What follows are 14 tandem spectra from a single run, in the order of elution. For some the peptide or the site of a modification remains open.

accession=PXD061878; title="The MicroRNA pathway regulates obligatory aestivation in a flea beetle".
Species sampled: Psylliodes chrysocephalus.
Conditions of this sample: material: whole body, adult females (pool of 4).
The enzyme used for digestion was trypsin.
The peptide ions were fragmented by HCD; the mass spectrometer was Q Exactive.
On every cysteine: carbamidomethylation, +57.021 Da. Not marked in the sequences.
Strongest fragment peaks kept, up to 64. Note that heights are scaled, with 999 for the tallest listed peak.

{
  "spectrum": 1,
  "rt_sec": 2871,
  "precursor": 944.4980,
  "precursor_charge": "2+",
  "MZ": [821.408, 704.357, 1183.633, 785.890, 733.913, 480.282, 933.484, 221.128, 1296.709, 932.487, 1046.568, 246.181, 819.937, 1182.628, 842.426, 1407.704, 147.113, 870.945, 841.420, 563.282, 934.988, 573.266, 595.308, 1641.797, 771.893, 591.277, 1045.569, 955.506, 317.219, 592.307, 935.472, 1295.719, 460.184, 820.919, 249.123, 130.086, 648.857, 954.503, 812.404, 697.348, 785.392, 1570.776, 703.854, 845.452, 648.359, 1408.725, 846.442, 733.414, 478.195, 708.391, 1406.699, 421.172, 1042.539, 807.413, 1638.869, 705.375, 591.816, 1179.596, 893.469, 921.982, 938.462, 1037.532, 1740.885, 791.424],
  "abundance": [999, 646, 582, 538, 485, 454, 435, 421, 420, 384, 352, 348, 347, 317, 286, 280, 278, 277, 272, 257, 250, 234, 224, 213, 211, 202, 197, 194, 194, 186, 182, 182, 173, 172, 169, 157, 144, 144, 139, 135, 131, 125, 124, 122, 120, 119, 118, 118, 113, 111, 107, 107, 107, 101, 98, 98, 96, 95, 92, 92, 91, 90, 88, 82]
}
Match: TFGDGIIHISHIDYAVK with an M+2 precursor (prob. 99%)
Fragment assignments: y1 at 147.113, y2 at 246.181, y3 at 317.219, y4 at 480.282, y5 at 595.308, y6 at 708.391, y7 at 845.452, y8 at 932.487, y9 at 1045.569, y10 at 1182.628, y10++ at 591.816, y11 at 1295.719, y11++ at 648.359, y13++ at 733.414, b2 at 249.123, b4 at 421.172, b5 at 478.195, b6 at 591.277, b7 at 704.357, b8 at 841.420, b9 at 954.503, b13 at 1406.699, b13++ at 703.854, b14++ at 785.392, y1-NH3 at 130.086, b5-H2O at 460.184, b6-H2O at 573.266, a2 at 221.128, a6 at 563.282, parent-NH3++ at 934.988, y11++ isotope at 648.857, y13++ isotope at 733.913, b14++ isotope at 785.890, b8 isotope at 842.426, y8 isotope at 933.484, b9 isotope at 955.506, y9 isotope at 1046.568, y10 isotope at 1183.633, b13 isotope at 1407.704

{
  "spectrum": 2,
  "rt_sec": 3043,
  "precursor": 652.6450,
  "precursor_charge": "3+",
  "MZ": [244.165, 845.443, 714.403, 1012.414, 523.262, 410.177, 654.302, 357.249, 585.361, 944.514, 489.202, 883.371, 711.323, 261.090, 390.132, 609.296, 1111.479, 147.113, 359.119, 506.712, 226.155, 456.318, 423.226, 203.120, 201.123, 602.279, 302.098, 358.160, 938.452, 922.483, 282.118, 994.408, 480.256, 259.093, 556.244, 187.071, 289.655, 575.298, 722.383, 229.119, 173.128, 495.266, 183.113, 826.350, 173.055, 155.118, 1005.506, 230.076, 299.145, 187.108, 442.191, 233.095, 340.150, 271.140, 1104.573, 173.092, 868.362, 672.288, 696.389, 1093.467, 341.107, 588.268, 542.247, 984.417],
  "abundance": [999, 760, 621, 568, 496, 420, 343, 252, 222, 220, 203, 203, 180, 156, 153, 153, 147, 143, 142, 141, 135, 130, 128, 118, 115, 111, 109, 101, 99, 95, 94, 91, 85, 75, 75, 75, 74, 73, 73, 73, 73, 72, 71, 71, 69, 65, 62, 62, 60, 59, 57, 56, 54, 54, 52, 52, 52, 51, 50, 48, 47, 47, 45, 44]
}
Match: SGHQIMGN[+0.9840]GEVMEEVLPK (prob. 99%)
Fragment assignments: y1 at 147.113, y2 at 244.165, y3 at 357.249, y4 at 456.318, y5 at 585.361, y6 at 714.403, y7 at 845.443, y7++ at 423.226, y8 at 944.514, b3 at 282.118, b4 at 410.177, b5 at 523.262, b6 at 654.302, b7 at 711.323, b8 at 826.350, b9 at 883.371, b9++ at 442.191, b10 at 1012.414, b10++ at 506.712, b11 at 1111.479, b11++ at 556.244, y2-H2O at 226.155, y6-H2O at 696.389, b10-H2O at 994.408, b11-H2O at 1093.467, a5 at 495.266, a10 at 984.417, int(GN[+0.9840]) at 173.055, int(GE) at 187.071, int(EV-CO) at 201.123, int(EV) at 229.119, int(GN[+0.9840]G) at 230.076, int(ME-CO) at 233.095, int(EE) at 259.093, int(ME) at 261.090, int(N[+0.9840]GE) at 302.098, int(EEV-H2O) at 340.150, int(EEV) at 358.160, int(GN[+0.9840]GE) at 359.119, int(MEE) at 390.132, int(EVME) at 489.202

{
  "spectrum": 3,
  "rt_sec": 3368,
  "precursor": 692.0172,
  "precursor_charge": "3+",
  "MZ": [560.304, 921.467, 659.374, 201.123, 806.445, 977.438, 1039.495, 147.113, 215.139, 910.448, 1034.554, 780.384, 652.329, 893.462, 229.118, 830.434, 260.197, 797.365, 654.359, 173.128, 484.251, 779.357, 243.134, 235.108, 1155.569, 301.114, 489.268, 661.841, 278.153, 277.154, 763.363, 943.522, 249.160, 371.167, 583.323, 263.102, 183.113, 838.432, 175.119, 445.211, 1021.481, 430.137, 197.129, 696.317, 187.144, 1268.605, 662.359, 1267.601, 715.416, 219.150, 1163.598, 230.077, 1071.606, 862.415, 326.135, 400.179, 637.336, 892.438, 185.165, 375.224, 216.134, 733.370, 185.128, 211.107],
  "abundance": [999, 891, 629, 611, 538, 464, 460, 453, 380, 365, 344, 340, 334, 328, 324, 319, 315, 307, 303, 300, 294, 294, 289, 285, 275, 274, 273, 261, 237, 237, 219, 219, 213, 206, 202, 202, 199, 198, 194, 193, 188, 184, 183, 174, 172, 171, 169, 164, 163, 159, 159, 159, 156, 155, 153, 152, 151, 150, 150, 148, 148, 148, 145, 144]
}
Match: SKTESYTLEIDFVANDIK with an M+1 precursor (prob. 99%)
Fragment assignments: y1 at 147.113, y2 at 260.197, y3 at 375.224, y4 at 489.268, y5 at 560.304, y6 at 659.374, y7 at 806.445, y8 at 921.467, y9 at 1034.554, y10 at 1163.598, b2 at 216.134, b6 at 696.317, b7 at 797.365, b8 at 910.448, b9 at 1039.495, b11 at 1267.601, b7-H2O at 779.357, b8-H2O at 892.438, b9-H2O at 1021.481, int(AND) at 301.114, b11 isotope at 1268.605

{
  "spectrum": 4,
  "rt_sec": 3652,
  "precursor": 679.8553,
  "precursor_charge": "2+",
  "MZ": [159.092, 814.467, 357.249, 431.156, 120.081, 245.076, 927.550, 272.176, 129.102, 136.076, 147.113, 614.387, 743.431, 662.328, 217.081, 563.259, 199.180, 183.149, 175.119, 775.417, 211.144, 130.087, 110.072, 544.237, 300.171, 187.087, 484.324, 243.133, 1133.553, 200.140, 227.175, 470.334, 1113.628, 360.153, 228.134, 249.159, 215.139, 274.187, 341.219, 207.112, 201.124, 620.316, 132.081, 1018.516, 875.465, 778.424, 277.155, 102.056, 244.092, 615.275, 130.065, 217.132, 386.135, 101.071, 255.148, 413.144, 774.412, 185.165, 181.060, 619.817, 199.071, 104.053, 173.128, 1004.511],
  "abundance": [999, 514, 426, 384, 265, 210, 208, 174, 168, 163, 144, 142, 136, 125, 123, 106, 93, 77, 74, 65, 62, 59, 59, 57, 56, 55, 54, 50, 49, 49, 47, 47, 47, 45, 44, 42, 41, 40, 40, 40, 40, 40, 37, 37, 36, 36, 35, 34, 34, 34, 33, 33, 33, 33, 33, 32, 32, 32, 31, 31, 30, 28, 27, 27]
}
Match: DEWIAEGSLPIK with an M+1 precursor (prob. 99%)
Fragment assignments: y1 at 147.113, y3 at 357.249, y4 at 470.334, y6 at 614.387, y7 at 743.431, y8 at 814.467, y9 at 927.550, y10 at 1113.628, b2 at 245.076, b3 at 431.156, b4 at 544.237, b5 at 615.275, y1-H2O at 129.102, y1-NH3 at 130.087, b3-H2O at 413.144, a2 at 217.081, int(SL-CO) at 173.128, int(LP-CO) at 183.149, int(SL) at 201.124, int(LP) at 211.144, int(WI-CO) at 272.176, int(WI) at 300.171, imm(E) at 102.056, imm(W) at 159.092

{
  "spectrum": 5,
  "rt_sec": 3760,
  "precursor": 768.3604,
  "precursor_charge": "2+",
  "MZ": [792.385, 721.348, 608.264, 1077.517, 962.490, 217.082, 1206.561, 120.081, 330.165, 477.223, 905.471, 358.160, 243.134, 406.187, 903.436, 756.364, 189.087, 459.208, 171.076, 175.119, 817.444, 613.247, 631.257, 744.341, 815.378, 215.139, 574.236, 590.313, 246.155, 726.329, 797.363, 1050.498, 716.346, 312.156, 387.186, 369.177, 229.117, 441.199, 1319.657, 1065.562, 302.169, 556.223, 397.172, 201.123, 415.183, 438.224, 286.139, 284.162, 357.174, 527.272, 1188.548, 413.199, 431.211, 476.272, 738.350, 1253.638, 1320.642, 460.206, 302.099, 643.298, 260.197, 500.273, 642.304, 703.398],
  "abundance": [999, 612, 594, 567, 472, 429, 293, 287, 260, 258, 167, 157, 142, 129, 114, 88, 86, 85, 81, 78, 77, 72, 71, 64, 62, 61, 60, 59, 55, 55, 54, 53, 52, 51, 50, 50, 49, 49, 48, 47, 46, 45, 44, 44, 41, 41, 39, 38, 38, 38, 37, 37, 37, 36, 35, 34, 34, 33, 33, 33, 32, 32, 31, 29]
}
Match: TDLEDGLAIMACAR (prob. 99%)
Fragment assignments: y1 at 175.119, y2 at 246.155, y3 at 406.187, y4 at 477.223, y5 at 608.264, y6 at 721.348, y7 at 792.385, y8 at 905.471, y9 at 962.490, y10 at 1077.517, y11 at 1206.561, b2 at 217.082, b3 at 330.165, b4 at 459.208, b5 at 574.236, b6 at 631.257, b7 at 744.341, b8 at 815.378, y11-H2O at 1188.548, b3-H2O at 312.156, b4-H2O at 441.199, b5-H2O at 556.223, b6-H2O at 613.247, b7-H2O at 726.329, b8-H2O at 797.363, a2 at 189.087, a3 at 302.169, a4 at 431.211, a7 at 716.346, int(DL-CO) at 201.123, int(LE-CO) at 215.139, int(DL) at 229.117, int(LE) at 243.134, int(DGL) at 286.139, int(EDG) at 302.099, int(DGLA) at 357.174, int(DLE) at 358.160, int(LEDG) at 415.183

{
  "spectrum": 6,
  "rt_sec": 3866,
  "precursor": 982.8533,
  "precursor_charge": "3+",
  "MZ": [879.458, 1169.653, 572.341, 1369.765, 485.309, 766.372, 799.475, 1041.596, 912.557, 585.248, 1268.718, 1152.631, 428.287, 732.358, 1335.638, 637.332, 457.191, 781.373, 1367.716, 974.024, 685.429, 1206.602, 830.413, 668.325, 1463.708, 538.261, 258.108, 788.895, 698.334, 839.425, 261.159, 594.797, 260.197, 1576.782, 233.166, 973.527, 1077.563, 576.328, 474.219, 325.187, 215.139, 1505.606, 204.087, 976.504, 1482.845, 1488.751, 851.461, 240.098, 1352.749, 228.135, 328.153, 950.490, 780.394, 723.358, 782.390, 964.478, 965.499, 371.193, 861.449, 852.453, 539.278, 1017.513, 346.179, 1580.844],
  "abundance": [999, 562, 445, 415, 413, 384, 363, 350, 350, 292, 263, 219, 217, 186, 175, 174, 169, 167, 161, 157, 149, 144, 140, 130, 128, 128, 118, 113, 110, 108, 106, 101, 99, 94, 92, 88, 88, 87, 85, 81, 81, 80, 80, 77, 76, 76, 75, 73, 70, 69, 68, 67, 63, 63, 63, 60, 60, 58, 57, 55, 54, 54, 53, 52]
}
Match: GITHEVELPTEEQLTVQEINLSGPALK with an M+1 precursor (prob. 99%)
Fragment assignments: y2 at 260.197, y4 at 428.287, y5 at 485.309, y6 at 572.341, y7 at 685.429, y8 at 799.475, y9 at 912.557, y10 at 1041.596, y11 at 1169.653, y12 at 1268.718, y13 at 1369.765, y14 at 1482.845, b5 at 538.261, b6 at 637.332, b7 at 766.372, b8 at 879.458, b9 at 976.504, b10 at 1077.563, b10++ at 539.278, b11 at 1206.602, b12 at 1335.638, b12++ at 668.325, b13 at 1463.708, b13++ at 732.358, b14 at 1576.782, b14++ at 788.895, b15++ at 839.425, b18++ at 1017.513, y11-NH3 at 1152.631, y11-H2O++ at 576.328, y13-NH3 at 1352.749, b8-H2O at 861.449, b11-H2O++ at 594.797, b13-H2O++ at 723.358, b14-NH3++ at 780.394, b15-H2O++ at 830.413, a8 at 851.461, int(IT) at 215.139, int(VQ) at 228.135, int(EQ-H2O) at 240.098, int(EQ) at 258.108, int(PTE) at 328.153, int(EQL) at 371.193, int(PTEE) at 457.191, int(PTEEQ) at 585.248, int(PTEEQL) at 698.334

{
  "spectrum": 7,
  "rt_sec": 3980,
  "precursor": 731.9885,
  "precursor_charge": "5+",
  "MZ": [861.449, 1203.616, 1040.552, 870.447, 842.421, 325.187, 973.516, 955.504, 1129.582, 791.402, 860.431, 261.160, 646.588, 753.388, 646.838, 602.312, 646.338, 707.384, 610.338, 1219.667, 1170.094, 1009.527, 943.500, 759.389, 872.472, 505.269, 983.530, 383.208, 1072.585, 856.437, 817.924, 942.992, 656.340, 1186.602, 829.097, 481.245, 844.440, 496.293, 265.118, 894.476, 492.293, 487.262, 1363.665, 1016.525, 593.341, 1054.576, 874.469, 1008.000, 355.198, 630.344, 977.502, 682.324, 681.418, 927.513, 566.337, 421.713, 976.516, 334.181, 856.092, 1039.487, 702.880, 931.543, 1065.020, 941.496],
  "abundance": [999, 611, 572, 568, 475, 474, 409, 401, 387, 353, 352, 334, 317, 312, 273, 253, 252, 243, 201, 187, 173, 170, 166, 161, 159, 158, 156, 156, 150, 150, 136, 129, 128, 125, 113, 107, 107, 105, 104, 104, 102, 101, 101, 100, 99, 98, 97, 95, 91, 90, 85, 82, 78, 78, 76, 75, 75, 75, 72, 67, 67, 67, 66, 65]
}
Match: EYGKPVWIVPLNPEFHLTEGQPLHLEGTVEPK with an M+2 precursor (prob. 99%)
Fragment assignments: y6 at 630.344, y7 at 759.389, y8 at 872.472, y9 at 1009.527, y9++ at 505.269, y11 at 1219.667, y11++ at 610.338, y13++ at 702.880, y15++ at 817.924, y16++ at 874.469, y17++ at 942.992, y18++ at 1016.525, y20++ at 1129.582, y20+++ at 753.388, y21++ at 1186.602, y21+++ at 791.402, y22+++ at 829.097, y23+++ at 861.449, y24+++ at 894.476, b7 at 860.431, b8 at 973.516, b8++ at 487.262, b9 at 1072.585, y3-H2O at 355.198, b6-H2O at 656.340, b7-H2O at 842.421, b7-H2O++ at 421.713, b8-H2O at 955.504, b9-H2O at 1054.576, a2 at 265.118, int(PLN) at 325.187, int(PVW) at 383.208, int(HLTE) at 481.245, int(PVWI) at 496.293, y17++ isotope at 943.500

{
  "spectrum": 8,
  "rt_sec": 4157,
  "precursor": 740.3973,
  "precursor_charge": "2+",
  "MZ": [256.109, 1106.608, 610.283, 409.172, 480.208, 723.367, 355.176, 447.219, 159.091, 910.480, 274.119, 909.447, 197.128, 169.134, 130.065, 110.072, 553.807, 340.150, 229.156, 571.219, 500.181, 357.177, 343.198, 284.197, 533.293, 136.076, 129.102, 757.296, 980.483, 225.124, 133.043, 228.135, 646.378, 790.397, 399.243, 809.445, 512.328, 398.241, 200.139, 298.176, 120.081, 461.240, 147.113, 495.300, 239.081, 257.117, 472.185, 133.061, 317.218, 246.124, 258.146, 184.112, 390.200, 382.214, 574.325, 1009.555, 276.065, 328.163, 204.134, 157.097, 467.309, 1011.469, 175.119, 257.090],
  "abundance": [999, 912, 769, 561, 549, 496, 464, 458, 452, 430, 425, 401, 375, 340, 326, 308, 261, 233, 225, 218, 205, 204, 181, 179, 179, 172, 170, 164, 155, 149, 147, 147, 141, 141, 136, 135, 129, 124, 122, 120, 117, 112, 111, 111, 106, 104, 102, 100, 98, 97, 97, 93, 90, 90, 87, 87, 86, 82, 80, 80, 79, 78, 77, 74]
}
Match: WSVPVTYITDLGK with an M+1 precursor (prob. 99%)
Fragment assignments: y1 at 147.113, y2 at 204.134, y3 at 317.218, y5 at 533.293, y6 at 646.378, y7 at 809.445, y8 at 910.480, y9 at 1009.555, y10 at 1106.608, y10++ at 553.807, b2 at 274.119, y1-H2O at 129.102, b2-H2O at 256.109, b3-H2O at 355.176, a2 at 246.124, int(PVT) at 298.176, int(PVTY) at 461.240, int(PVTYI) at 574.325, imm(Y) at 136.076, imm(W) at 159.091

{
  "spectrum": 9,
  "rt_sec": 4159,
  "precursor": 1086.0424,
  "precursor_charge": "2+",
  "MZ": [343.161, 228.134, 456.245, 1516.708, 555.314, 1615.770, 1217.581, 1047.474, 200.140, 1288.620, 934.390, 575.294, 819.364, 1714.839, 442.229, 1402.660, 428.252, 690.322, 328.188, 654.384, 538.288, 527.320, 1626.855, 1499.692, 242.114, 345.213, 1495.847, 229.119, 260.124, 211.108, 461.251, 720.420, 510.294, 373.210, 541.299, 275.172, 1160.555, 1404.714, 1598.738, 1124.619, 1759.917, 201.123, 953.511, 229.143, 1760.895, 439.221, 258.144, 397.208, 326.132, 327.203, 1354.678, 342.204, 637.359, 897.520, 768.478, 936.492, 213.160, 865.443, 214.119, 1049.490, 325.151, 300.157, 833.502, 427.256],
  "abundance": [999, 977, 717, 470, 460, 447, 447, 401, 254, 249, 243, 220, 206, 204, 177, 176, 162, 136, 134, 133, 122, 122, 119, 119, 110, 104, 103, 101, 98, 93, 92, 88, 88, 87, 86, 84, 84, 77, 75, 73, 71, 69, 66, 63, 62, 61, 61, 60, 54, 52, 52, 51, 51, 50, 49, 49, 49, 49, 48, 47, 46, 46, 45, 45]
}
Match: NLDIVVNNAGILDEDNWQK with an M+1 precursor (prob. 99%)
Fragment assignments: y2 at 275.172, y3 at 461.251, y4 at 575.294, y5 at 690.322, y6 at 819.364, y7 at 934.390, y8 at 1047.474, y9 at 1160.555, y10 at 1217.581, y11 at 1288.620, y12 at 1402.660, y13 at 1516.708, y14 at 1615.770, y15 at 1714.839, b2 at 228.134, b3 at 343.161, b4 at 456.245, b5 at 555.314, b6 at 654.384, b9 at 953.511, y2-NH3 at 258.144, y14-NH3 at 1598.738, b2-NH3 at 211.108, b3-H2O at 325.151, b3-NH3 at 326.132, b4-NH3 at 439.221, b5-NH3 at 538.288, b6-NH3 at 637.359, b8-NH3 at 865.443, a2 at 200.140, a4 at 428.252, a5 at 527.320, int(LD-CO) at 201.123, int(IV) at 213.160, int(VN) at 214.119, int(LD) at 229.119, int(DIV) at 328.188, int(LDI) at 342.204, int(DIVV) at 427.256

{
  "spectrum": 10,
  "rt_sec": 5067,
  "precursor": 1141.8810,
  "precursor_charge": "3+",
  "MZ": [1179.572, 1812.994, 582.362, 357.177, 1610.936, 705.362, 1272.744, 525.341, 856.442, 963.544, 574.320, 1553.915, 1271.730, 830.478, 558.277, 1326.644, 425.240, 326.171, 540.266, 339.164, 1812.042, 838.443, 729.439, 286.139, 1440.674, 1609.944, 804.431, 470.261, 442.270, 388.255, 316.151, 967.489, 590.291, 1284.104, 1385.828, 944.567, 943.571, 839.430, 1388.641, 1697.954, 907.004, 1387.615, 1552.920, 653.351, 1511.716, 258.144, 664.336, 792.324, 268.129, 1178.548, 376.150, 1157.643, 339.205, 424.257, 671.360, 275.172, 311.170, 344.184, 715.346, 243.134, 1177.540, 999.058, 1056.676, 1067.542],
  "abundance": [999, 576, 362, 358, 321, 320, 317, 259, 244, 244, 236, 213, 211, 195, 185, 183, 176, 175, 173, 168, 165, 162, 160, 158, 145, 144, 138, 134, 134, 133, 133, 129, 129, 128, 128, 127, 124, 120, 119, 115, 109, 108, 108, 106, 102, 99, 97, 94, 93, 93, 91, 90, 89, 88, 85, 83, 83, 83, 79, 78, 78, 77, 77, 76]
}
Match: EITVDINAPNPIQN[+0.9840]FDEANFPDYVMGEIQK with an M+1 precursor (prob. 55%) or EITVDINAPNPIQNFDEANFPDYVMGEIQK with an M+2 precursor (prob. 20%) or EITVDINAPNPIQ[+0.9840]NFDEANFPDYVMGEIQK with an M+1 precursor (prob. 15%)
Fragment assignments for the leading candidate: y2 at 275.172, y3 at 388.255, y5 at 574.320, y6 at 705.362, y7 at 804.431, y8 at 967.489, y10 at 1179.572, y10++ at 590.291, y11 at 1326.644, y12 at 1440.674, y13 at 1511.716, y20++ at 1178.548, y22++ at 1284.104, b2 at 243.134, b3 at 344.184, b5 at 558.277, b6 at 671.360, b8 at 856.442, b10 at 1067.542, y2-NH3 at 258.144, b3-H2O at 326.171, b4-H2O at 425.240, b5-H2O at 540.266, b6-H2O at 653.351, b8-H2O at 838.443, int(TVD) at 316.151, int(PIQ) at 339.205, int(IQN[+0.9840]) at 357.177, int(PDY) at 376.150

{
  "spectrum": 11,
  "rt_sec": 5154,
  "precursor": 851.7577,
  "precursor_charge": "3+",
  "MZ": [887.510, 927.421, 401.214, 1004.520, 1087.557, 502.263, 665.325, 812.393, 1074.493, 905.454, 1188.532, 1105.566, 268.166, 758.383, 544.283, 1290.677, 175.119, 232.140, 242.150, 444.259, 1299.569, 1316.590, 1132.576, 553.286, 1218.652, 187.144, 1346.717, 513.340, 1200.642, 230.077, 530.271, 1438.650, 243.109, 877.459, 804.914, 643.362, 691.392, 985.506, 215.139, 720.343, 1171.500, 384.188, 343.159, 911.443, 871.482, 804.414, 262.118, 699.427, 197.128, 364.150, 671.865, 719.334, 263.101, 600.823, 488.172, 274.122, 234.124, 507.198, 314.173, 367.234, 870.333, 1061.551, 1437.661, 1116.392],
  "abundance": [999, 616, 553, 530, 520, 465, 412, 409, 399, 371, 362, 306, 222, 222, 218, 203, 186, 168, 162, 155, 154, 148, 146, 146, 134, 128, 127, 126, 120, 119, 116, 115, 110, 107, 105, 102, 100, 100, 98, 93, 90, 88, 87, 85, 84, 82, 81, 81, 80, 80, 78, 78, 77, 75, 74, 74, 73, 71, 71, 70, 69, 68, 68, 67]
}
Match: AMQFDIGIYGNPLFNGDWPAVVK with an M+1 precursor (prob. 50%) or AMQFDIGIYGN[+0.9840]PLFNGDWPAVVK (prob. 15%)
Fragment assignments for the leading candidate: y5 at 513.340, y6 at 699.427, y8 at 871.482, y9 at 985.506, y10 at 1132.576, y12++ at 671.865

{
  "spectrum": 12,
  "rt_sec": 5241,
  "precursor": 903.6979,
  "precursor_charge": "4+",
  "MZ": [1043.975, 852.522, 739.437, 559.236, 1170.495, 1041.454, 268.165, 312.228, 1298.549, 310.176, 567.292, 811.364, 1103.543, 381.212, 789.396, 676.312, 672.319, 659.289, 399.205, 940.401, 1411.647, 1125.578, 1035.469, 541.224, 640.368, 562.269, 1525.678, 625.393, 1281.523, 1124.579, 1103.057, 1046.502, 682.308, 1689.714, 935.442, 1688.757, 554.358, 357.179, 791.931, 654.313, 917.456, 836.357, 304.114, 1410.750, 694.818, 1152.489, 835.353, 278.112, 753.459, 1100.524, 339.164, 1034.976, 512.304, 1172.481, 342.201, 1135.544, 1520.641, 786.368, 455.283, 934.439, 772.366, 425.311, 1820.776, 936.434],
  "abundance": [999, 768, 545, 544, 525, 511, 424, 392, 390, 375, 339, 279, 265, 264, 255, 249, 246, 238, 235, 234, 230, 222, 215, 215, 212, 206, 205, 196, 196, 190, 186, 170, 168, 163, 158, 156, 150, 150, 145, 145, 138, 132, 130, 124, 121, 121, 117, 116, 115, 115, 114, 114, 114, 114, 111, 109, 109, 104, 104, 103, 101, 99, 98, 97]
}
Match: VLVLEAGGLPSATSDIPGLMYNLQETEEDWAYK with an M+2 precursor (prob. 99%)
Fragment assignments: y2 at 310.176, y3 at 381.212, y4 at 567.292, y5 at 682.308, y6 at 811.364, y7 at 940.401, y8 at 1041.454, y9 at 1170.495, y10 at 1298.549, y11 at 1411.647, y12 at 1525.678, y13 at 1688.757, y17++ at 1043.975, y18++ at 1100.524, b3 at 312.228, b4 at 425.311, b5 at 554.358, b6 at 625.393, b8 at 739.437, b9 at 852.522, b15 at 1410.750, y9-H2O at 1152.489, y10-NH3 at 1281.523, y13-NH3++ at 836.357, y17-H2O++ at 1034.976, y17-NH3++ at 1035.469, int(GLP) at 268.165, int(YN) at 278.112, int(TSD) at 304.114, int(VLE) at 342.201, int(PSAT) at 357.179, int(PGLM) at 399.205, int(LVLE) at 455.283, int(PSATSD) at 559.236, int(PGLMY) at 562.269, int(PGLMYN) at 676.312

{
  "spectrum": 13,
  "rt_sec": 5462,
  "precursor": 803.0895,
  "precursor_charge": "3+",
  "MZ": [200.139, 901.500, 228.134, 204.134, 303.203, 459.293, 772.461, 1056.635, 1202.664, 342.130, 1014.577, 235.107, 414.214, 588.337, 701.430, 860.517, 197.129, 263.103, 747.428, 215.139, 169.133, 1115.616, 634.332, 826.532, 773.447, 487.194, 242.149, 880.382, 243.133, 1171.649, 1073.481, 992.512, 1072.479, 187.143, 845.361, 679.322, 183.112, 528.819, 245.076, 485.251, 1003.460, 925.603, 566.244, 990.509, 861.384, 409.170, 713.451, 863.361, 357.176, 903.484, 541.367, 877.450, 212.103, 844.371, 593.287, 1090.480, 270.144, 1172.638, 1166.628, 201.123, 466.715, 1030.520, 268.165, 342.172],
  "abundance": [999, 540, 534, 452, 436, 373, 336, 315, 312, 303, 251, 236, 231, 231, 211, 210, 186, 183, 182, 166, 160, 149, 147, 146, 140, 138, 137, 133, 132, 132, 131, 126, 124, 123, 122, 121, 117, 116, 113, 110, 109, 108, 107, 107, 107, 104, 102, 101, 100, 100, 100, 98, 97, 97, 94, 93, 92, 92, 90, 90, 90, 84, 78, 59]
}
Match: DFFENNILQIDPVLLTESGIK with an M+2 precursor (prob. 50%) or DFFENNILQ[+0.9840]IDPVLLTESGIK with an M+1 precursor (prob. 35%)
Fragment assignments for the leading candidate: y6 at 634.332, y7 at 747.428, y8 at 860.517, y10 at 1056.635, y10++ at 528.819, y11 at 1171.649, b2 at 263.103, b7 at 880.382, b7-NH3 at 863.361, a2 at 235.107

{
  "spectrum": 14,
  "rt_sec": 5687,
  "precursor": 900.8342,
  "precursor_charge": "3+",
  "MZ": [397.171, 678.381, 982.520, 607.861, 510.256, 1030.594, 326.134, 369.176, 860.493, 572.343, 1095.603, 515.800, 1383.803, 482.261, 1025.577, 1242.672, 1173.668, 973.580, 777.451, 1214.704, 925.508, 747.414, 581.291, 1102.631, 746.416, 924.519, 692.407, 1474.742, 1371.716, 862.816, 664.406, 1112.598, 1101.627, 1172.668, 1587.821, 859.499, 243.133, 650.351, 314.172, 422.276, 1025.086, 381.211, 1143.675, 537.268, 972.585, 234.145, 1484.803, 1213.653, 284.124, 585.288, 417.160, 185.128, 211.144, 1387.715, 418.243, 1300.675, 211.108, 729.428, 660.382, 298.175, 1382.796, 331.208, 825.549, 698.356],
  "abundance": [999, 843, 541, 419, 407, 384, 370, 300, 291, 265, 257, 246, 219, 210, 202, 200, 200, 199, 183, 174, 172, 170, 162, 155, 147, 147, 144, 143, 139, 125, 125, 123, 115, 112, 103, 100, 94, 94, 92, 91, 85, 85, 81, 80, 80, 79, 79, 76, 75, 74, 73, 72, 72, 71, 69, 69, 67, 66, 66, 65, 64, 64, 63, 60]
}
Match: IPGPDGLPIIGLALEFIGSSSEIFKK with an M+2 precursor (prob. 85%) or PIGPDGLPIIGLALEFIGSSSEIFKK with an M+2 precursor (prob. 5%)
Fragment assignments for the leading candidate: y3 at 422.276, y5 at 664.406, y8 at 925.508, y9 at 982.520, y10 at 1095.603, y11 at 1242.672, y12 at 1371.716, y13 at 1484.803, y19++ at 1025.086, b2 at 211.144, b6 at 537.268, b7 at 650.351, b9 at 860.493, b10 at 973.580, b11 at 1030.594, b12 at 1143.675, b13 at 1214.704, y21-NH3++ at 1101.627, int(ALE) at 314.172